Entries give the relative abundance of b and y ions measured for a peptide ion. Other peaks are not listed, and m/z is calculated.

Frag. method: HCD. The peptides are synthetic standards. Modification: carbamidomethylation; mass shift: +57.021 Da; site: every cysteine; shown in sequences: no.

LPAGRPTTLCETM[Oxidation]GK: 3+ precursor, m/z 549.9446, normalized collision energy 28
147.113	112	y1
204.134	40	y2
211.144	65	b2
351.170	16	y3
371.149	17	y6++
397.730	48	b8++
452.217	48	y4
581.260	25	y5
649.332	56	b12++
683.826	229	y12++
719.345	999	y13++
741.291	100	y6
767.871	932	y14++
794.452	51	b8
854.375	24	y7

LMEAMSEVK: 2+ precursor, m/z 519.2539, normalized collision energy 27
147.113	25	y1
245.132	249	b2
246.181	47	y2
297.152	5	y5++
374.174	55	b3
375.224	15	y3
397.192	4	y7++
445.212	23	b4
462.256	71	y4
462.712	61	y8++
576.252	6	b5
593.296	100	y5
664.333	263	y6
793.376	999	y7
924.417	247	y8

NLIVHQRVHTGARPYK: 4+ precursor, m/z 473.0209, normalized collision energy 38
147.113	553	y1
228.134	215	b2
310.176	125	y2
317.687	70	y5++
341.218	89	b3
396.722	65	y7++
407.229	299	y3
438.246	71	y11+++
483.932	999	y12+++
516.955	417	y13+++
554.650	107	y14+++
592.836	266	y10++
656.865	713	y11++
691.389	205	y6
725.395	663	y12++
774.929	270	y13++
792.436	279	y7

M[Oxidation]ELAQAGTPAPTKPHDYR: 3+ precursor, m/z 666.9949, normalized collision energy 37
175.119	140	y1
277.085	364	b2
338.182	999	y2
390.169	319	b3
453.209	79	y3
461.206	60	b4
507.262	276	y8++
591.307	217	y10++
687.321	661	y5
705.860	77	y13++
815.416	127	y6
916.464	90	y7
1013.516	552	y8
1084.553	70	y9
1181.606	488	y10

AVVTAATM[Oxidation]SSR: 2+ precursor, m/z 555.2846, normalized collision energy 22
171.113	509	b2
175.119	25	y1
262.151	48	y2
270.181	390	b3
334.655	7	y6++
349.183	92	y3
370.174	26	y7++
371.229	230	b4
420.698	214	y8++
442.266	165	b5
470.232	809	y9++
496.218	116	y4
513.303	123	b6
519.766	27	y10++
597.266	344	y5
614.351	36	b7
668.303	722	y6
739.340	546	y7
761.386	19	b8
840.388	999	y8
848.418	19	b9
935.450	10	b10
939.456	447	y9

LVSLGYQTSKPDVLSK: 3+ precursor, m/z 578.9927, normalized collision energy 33
147.113	440	y1
213.160	536	b2
234.145	323	y2
347.229	146	y3
393.740	138	y7++
437.256	47	y8++
446.297	153	y4
551.809	55	y10++
633.340	157	y11++
658.377	390	y6
661.851	429	y12++
718.393	153	y13++
761.909	999	y14++
786.472	498	y7
811.443	284	y15++
873.504	137	y8
974.552	153	y9
1102.610	70	y10
1322.695	73	y12

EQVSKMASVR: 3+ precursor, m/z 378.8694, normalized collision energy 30
175.119	343	y1
258.108	48	b2
274.187	86	y2
282.152	26	y5++
346.200	145	y6++
361.219	422	y3
389.716	237	y7++
432.257	759	y4
439.250	92	y8++
563.297	999	y5
691.392	113	y6
778.424	156	y7

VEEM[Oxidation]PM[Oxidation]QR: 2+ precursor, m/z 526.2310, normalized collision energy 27
175.119	76	y1
229.118	567	b2
274.136	145	y4++
303.178	54	y2
347.654	43	y5++
358.161	212	b3
412.175	225	y6++
450.213	20	y3
476.697	87	y7++
505.196	180	b4
547.266	999	y4
694.301	285	y5
823.344	659	y6
952.386	178	y7

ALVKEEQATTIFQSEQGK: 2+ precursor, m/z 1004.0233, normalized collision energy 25
147.113	33	y1
185.128	275	b2
204.134	190	y2
284.197	193	b3
332.193	236	y3
412.292	100	b4
461.235	93	y4
541.334	358	b5
548.267	424	y5
670.377	301	b6
676.326	266	y6
798.436	347	b7
823.394	999	y7
862.429	670	y15++
869.473	358	b8
902.460	71	b16++
911.963	428	y16++
936.479	253	y8
970.520	181	b9
1037.526	334	y9
1071.568	151	b10
1138.574	577	y10
1184.652	386	b11
1209.611	520	y11
1331.721	144	b12
1337.670	263	y12
1459.779	130	b13
1466.712	326	y13
1546.811	42	b14
1595.755	436	y14
1675.854	66	b15
1723.850	85	y15
1803.912	80	b16

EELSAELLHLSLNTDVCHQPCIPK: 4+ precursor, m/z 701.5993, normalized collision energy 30
147.113	182	y1
244.166	846	y2
259.092	472	b2
440.229	94	y7++
569.778	123	y9++
614.333	382	y5
640.314	432	y16+++
758.717	318	y19+++
782.396	760	y20+++
791.379	112	y13++
811.407	999	y21+++
834.895	314	y14++
849.102	406	y22+++
891.437	183	y15++
959.967	359	y16++
1016.509	325	y17++
1095.528	124	b19++

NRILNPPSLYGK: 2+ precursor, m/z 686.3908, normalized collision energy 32
147.113	176	y1
204.134	577	y2
271.151	90	b2
354.711	84	b6++
367.198	472	y3
381.213	7	y7++
384.235	43	b3
403.238	30	b7++
438.235	45	y8++
446.754	78	b8++
480.282	130	y4
497.319	148	b4
503.296	39	b9++
567.314	27	y5
584.827	9	b10++
611.362	999	b5
613.338	23	b11++
629.369	21	y11++
664.366	107	y6
708.415	72	b6
761.419	539	y7
875.462	114	y8
892.500	222	b8
988.546	46	y9
1005.584	461	b9
1101.630	31	y10
1168.647	262	b10
1225.669	149	b11

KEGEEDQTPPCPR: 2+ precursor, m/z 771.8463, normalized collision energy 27
272.172	155	y2
444.209	121	b4
529.255	63	y4
573.251	91	b5
626.308	999	y5
688.278	284	b6
727.356	192	y6
816.337	99	b7
855.414	354	y7
917.385	485	b8
970.441	140	y8
1099.484	116	y9
1271.521	104	b11
1285.548	250	y11
1414.590	223	y12

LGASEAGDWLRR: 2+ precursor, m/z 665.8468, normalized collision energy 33
171.113	444	b2
175.119	717	y1
242.150	185	b3
329.182	83	b4
331.220	33	y2
401.720	55	y6++
437.238	616	y7++
444.304	27	y3
458.225	88	b5
501.759	79	y8++
545.275	192	y9++
580.794	240	y10++
609.305	444	y11++
630.383	999	y4
701.310	374	b8
745.410	42	y5
802.432	108	y6
873.469	143	y7
1089.544	39	y9
1156.575	314	b11
1217.602	42	y11